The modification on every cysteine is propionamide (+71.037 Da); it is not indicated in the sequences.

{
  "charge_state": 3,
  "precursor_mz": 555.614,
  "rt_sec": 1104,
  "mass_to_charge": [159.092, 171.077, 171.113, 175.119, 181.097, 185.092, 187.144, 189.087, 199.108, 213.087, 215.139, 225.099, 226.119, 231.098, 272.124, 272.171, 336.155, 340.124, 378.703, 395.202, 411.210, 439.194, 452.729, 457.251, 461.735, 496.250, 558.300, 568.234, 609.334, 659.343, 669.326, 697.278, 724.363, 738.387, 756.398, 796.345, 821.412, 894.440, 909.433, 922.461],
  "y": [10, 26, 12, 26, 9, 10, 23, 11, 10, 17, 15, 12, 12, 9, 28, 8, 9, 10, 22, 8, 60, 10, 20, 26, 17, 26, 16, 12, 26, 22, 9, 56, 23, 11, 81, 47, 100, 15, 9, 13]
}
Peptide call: SHDVEEVLPTTPANR, probability 0.99
PTMs: none; Monoisotopic mass: 1663.8166 Da; Intensity explained: 44%; Bonds covered: 11 of 14; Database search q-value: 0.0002; Source protein: Alpha-sarcoglycan (Sgca, P82350); Protein positions: 142-156; Species: Mus musculus; Neutral mass: 1663.820 Da
Matched peaks: 175.119 y1, 457.251 y4, 558.300 y5, 659.343 y6, 756.398 y7, 378.703 y7^2+, 225.099 b2, 340.124 b3, 439.194 b4, 568.234 b5, 697.278 b6, 796.345 b7, 909.433 b8, 738.387 y7-18, 171.113 PT-28 internal, 181.097 PT-18 internal, 199.108 PT internal
Another precursor seems to contribute: STTPDITGYR, 2+, precursor 555.77. Ions: 189.087 b2, 395.202 y3, 496.250 y4, 609.334 y5, 724.363 y6, 821.412 y7, 922.461 y8

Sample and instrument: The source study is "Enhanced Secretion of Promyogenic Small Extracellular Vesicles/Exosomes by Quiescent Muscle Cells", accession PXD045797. Sample origin: Mus musculus. Recorded for this sample: strain: C2C12A2 myoblast subclone; material: small extracellular vesicles (exosomes) from culture supernatant; extract: ultracentrifugation exosome pellet, SDS-PAGE in-gel trypsin digest. Enzymatic digestion was performed using trypsin. Mass spectrometer: Orbitrap Exploris 240. Fragmentation method: HCD.